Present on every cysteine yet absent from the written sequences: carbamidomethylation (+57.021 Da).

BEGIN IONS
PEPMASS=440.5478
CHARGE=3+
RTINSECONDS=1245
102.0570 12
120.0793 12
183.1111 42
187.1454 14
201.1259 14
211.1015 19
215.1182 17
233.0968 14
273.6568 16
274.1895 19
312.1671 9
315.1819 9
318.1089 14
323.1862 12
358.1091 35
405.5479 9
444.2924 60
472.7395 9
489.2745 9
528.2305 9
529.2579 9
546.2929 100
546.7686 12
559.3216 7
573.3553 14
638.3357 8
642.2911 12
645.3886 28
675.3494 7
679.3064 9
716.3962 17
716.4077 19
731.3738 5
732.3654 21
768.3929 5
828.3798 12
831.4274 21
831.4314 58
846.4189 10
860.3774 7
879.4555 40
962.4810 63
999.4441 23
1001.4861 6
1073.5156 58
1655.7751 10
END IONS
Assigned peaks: y4 at 489.2745; y5 at 546.2929; y5²⁺ at 273.6568; y6²⁺ at 323.1862; y7 at 716.4077; y8 at 831.4314; y9 at 962.4810; y9-H2O²⁺ at 472.7395; y10-H2O at 1073.5156; a2 at 201.1259; int(MDA) at 318.1089
ID: EVEMDAVGKEGR
Probability: 99%
Elemental formula: C53H90N16O21S
Calculated mass: 1318.6187 Da
Precursor mass error: +2.2 ppm
Matched intensity: 40%
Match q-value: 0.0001
Source protein: Carbamoyl-phosphate synthase [ammonia], mitochondrial (Cps1, Q8C196)
Precursor neutral mass: 1318.622 Da

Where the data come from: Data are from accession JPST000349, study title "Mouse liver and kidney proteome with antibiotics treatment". The sample material stems from Mus musculus. The study asks how dysbiosis (altered gut flora, for example after antibiotic treatment) changes protein levels in mouse liver and kidney, focusing on drug-metabolizing enzymes and transporters relevant to pharmacokinetics. Liver and kidney membrane fractions (crude and plasma membrane), digested and analysed on a TripleTOF 5600 in information-dependent acquisition mode. The sample: material: liver. Protease: trypsin. Tandem mass spectra were obtained on TripleTOF 5600.